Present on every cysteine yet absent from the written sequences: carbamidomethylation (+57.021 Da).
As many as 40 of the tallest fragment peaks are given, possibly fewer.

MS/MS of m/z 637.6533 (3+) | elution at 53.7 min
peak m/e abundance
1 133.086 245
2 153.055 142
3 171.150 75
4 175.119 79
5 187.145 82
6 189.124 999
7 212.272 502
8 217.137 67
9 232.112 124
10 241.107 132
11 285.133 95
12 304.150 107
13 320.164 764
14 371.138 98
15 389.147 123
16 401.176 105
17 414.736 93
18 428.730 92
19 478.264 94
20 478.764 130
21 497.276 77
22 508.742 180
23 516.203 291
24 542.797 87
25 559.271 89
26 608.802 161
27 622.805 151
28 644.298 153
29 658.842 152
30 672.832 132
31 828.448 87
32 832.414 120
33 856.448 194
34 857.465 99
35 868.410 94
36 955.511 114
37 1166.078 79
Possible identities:
  DGVLRDGDGAVVLPNEDAV [leaning, 75%]
Measured neutral mass: 1909.938 Da
Labelled peaks: y2 = 189.124; y3 = 304.150; y8 = 856.448; y9 = 955.511

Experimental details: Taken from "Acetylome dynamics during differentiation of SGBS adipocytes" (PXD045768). The sample originates from Homo sapiens. Conditions of this sample: strain: SGBS; material: differentiating adipocytes (cells); treatment: adipogenic differentiation; extract: acetyl-lysine immunoaffinity enriched peptides. Digestion of the proteins employed trypsin. Acquisition instrument: Q Exactive HF.